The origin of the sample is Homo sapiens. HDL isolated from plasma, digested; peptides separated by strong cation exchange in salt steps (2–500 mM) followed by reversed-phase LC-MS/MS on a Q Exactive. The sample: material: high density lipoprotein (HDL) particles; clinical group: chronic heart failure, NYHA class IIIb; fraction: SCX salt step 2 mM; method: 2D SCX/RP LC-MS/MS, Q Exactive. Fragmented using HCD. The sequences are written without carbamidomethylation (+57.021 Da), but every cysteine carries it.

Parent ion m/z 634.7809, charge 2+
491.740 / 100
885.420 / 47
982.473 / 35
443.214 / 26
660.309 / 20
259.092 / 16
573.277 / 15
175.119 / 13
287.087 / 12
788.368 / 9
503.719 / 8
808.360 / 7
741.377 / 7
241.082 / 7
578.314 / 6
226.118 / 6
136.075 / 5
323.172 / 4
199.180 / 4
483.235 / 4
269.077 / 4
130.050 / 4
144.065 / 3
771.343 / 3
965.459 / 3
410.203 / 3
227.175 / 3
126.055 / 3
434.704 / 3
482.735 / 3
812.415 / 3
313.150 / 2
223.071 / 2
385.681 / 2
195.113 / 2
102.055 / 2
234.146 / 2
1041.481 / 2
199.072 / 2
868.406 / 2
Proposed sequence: (+42.01)-DEPPQSPWDR - 99%
Modified residues: acetylation on the N-terminus
Molecular formula: C55H77N15O20
Calculated monoisotopic mass: 1267.5469 Da
Mass error: +0.2 ppm
Bond coverage: 6 of 9
From protein: Apolipoprotein A-I (APOA1, P02647)
Protein positions: 25-34
Species: Homo sapiens
Order taken from the database: D1-E2, P7-D9
Peaks accounted for: 491.740 = y8^2+, 885.420 = y7, 982.473 = y8, 443.214 = y7^2+, 660.309 = y5, 259.092 = a2, 573.277 = y4, 175.119 = y1, 287.087 = b2, 788.368 = y6, 226.118 = internal PQ, 323.172 = internal PPQ, 269.077 = b2-H2O, 130.050 = a1, 771.343 = y6-NH3, 410.203 = internal PPQS, 434.704 = y7-NH3^2+, 482.735 = y8-H2O^2+, 313.150 = internal PQS, 385.681 = y6-H2O^2+, 195.113 = internal PP, 102.055 = imm. E